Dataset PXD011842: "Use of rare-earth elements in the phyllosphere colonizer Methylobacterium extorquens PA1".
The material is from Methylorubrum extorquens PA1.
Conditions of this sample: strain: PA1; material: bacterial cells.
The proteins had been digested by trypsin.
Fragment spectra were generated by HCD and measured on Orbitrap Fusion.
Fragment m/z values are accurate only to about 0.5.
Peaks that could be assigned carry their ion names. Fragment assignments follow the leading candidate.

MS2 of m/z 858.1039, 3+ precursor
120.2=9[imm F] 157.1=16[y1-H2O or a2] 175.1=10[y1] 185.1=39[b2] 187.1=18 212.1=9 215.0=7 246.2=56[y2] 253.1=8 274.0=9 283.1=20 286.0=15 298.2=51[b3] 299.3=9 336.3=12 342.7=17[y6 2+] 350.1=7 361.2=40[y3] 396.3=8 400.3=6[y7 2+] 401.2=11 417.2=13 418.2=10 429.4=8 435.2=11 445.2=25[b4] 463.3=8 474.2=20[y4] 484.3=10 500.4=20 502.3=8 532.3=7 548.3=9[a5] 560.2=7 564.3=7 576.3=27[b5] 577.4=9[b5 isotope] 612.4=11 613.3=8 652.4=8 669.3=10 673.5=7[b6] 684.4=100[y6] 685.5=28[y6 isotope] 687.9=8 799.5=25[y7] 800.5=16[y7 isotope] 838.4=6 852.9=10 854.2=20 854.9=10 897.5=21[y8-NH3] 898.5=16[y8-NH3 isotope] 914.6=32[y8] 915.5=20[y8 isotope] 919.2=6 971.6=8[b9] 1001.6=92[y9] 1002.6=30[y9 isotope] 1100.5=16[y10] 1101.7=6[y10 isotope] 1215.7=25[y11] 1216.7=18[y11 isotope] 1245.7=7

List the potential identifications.
ALLFMPNALTDGIDVSDDPLIDAR
Confidence: secure

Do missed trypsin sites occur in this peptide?
Missed sites: 0.

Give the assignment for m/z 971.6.
That peak, m/z 971.6, is b9: the first 9 residues (ALLFMPNAL), charge 1+.

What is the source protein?
Catalase-related peroxidase (KEC54_13030, A0AAX3WPH9), residues 294 to 317 (not unique: other genes encoding it, 2).

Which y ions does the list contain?
y1, y2, y3, y4, y6, y7, y8, y9, y10 and y11.